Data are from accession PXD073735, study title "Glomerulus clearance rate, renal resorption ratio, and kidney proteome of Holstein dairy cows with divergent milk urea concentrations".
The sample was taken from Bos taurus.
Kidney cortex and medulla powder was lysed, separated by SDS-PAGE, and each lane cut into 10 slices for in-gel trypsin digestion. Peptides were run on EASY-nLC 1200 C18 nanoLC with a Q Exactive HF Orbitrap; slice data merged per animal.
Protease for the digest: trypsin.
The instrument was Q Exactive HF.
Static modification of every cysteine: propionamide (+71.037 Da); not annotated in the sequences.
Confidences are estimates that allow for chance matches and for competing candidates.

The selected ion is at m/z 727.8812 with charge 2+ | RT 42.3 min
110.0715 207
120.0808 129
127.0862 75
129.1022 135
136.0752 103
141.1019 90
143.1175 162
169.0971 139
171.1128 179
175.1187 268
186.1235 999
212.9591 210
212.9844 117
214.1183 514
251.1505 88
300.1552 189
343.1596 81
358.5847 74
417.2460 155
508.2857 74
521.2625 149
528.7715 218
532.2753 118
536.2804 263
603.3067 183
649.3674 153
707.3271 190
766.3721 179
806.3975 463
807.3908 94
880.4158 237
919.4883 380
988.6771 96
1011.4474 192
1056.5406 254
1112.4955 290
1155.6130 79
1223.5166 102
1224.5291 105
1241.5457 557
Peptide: GIEVHIVADATSSR, probability 99%
Modifications: none; Chemical formula: C61H103N19O22; Calculated monoisotopic mass: 1453.7525 Da; Precursor mass error: -3.2 ppm; Share of listed intensity explained: 39%; Protein: Isochorismatase domain-containing protein 1 (ISOC1, A6QLY4); Location: 227-240
Ions assigned: 175.12 (y1) | 521.26 (y5) | 707.33 (y7) | 806.40 (y8) | 919.49 (y9) | 1056.54 (y10) | 528.77 (y10^2) | 1155.61 (y11) | 171.11 (b2) | 300.16 (b3) | 536.28 (b5) | 649.37 (b6) | 143.12 (a2) | 508.29 (a5) | 110.07 (imm. H)
Likely also present: NVETMNYADIER/2 at m/z 727.83, with 214.12 (b2) | 343.16 (b3) | 417.25 (y3) | 532.28 (y4) | 603.31 (y5) | 766.37 (y6) | 880.42 (y7) | 1112.50 (y9) | 1241.55 (y10)